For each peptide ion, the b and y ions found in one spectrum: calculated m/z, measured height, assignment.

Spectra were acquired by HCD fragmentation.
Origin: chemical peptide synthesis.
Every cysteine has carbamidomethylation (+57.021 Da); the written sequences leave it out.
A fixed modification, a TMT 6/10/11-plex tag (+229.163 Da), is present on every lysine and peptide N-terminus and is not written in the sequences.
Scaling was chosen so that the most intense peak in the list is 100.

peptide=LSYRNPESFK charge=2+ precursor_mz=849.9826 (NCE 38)
343.254 = 55 [b1]
376.276 = 83 [y1]
430.286 = 34 [b2]
432.250 = 6 [b5^2+]
523.344 = 39 [y2]
545.298 = 13 [b7^2+]
553.811 = 9 [y7^2+]
588.814 = 8 [b8^2+]
593.350 = 20 [b3]
610.376 = 70 [y3]
635.343 = 13 [y8^2+]
662.348 = 8 [b9^2+]
678.859 = 12 [y9^2+]
739.419 = 7 [y4]
749.451 = 47 [b4]
836.472 = 100 [y5]
863.494 = 34 [b5]
950.514 = 32 [y6]
1089.589 = 34 [b7]
1106.616 = 8 [y7]
1176.621 = 5 [b8]
1323.689 = 10 [b9]
1356.711 = 12 [y9]

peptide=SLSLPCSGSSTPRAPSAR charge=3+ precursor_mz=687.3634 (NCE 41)
175.119 = 53 [y1]
246.156 = 5 [y2]
317.202 = 34 [b1]
377.720 = 12 [y7^2+]
428.243 = 3 [y8^2+]
430.241 = 18 [y4]
501.278 = 21 [y5]
517.318 = 91 [b3]
543.786 = 5 [y11^2+]
587.302 = 5 [y12^2+]
630.402 = 100 [b4]
667.318 = 3 [y13^2+]
715.844 = 45 [y14^2+]
754.432 = 5 [y7]
772.386 = 6 [y15^2+]
780.406 = 3 [b13^2+]
815.902 = 13 [y16^2+]
872.444 = 8 [y17^2+]
887.486 = 5 [b6]
907.967 = 4 [b16^2+]
943.486 = 4 [b17^2+]

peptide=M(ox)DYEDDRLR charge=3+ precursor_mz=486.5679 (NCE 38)
175.119 = 12 [y1]
222.656 = 26 [y3^2+]
280.169 = 100 [y4^2+]
288.203 = 10 [y2]
337.683 = 10 [y5^2+]
402.204 = 1 [y6^2+]
444.304 = 2 [y3]
483.736 = 23 [y7^2+]
492.233 = 4 [b2]
541.249 = 4 [y8^2+]

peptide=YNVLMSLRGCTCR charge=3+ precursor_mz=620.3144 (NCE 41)
175.119 = 34 [y1]
335.150 = 7 [y2]
393.234 = 20 [b1]
436.197 = 2 [y3]
461.721 = 4 [y7^2+]
505.237 = 4 [y8^2+]
507.276 = 99 [b2]
570.757 = 4 [y9^2+]
596.228 = 6 [y4]
603.847 = 4 [b8^2+]
606.345 = 100 [b3]
627.299 = 5 [y10^2+]
653.249 = 48 [y5]
676.833 = 5 [y11^2+]
712.373 = 6 [b10^2+]
719.429 = 44 [b4]
733.855 = 15 [y12^2+]
762.897 = 4 [b11^2+]
842.912 = 8 [b12^2+]
850.469 = 19 [b5]
937.501 = 13 [b6]